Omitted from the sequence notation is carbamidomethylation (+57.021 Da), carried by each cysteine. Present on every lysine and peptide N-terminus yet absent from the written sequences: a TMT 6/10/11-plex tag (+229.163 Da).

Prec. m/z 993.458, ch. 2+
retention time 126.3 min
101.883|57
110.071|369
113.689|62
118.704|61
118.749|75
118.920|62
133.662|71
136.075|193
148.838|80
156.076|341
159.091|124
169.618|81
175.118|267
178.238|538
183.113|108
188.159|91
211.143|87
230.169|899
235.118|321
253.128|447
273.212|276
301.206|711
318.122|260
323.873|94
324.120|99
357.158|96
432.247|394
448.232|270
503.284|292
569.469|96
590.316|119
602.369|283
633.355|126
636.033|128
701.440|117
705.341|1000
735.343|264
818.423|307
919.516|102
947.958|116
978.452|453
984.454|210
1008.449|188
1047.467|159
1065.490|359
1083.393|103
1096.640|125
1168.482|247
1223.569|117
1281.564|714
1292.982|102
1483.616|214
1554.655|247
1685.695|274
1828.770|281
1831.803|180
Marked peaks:
| m/z | ion |
|---|---|
| 159.091 | imm. W |
| 175.118 | y(1) |
| 230.169 | cleaved tag |
| 273.212 | a(1) |
| 301.206 | b(1) |
| 318.122 | y(2)-NH3 |
| 432.247 | b(2) |
| 448.232 | y(3) |
| 503.284 | b(3) |
| 590.316 | b(4) |
| 705.341 | b(5) |
| 735.343 | y(6) |
| 818.423 | b(6) |
| 978.452 | b(7) |
| 984.454 | p-H2O^2+ |
| 1008.449 | y(8) |
| 1047.467 | b(8)-H2O |
| 1065.490 | b(8) |
| 1168.482 | y(9) |
| 1281.564 | y(10) |
| 1483.616 | y(12) |
| 1554.655 | y(13) |
| 1685.695 | y(14) |
Call: AMASDLCSWGTELCR
Confidence: firm, 99%
Modified residues: only the fixed ones; Molecular formula: C79[13C]4H133N22[15N]O27S3; Monoisotopic mass: 1984.9008 Da; Intensity explained: 61%; Backbone bonds with an ion: 11 of 14; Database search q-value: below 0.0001; Taxon: Felis catus; Residues whose order the peaks leave open: G10-E12, L13-C14

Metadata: The origin of the sample is Felis catus. Sample details: material: kidney cortex. Enzyme used for proteolysis: trypsin. Instrument | Orbitrap Fusion Lumos.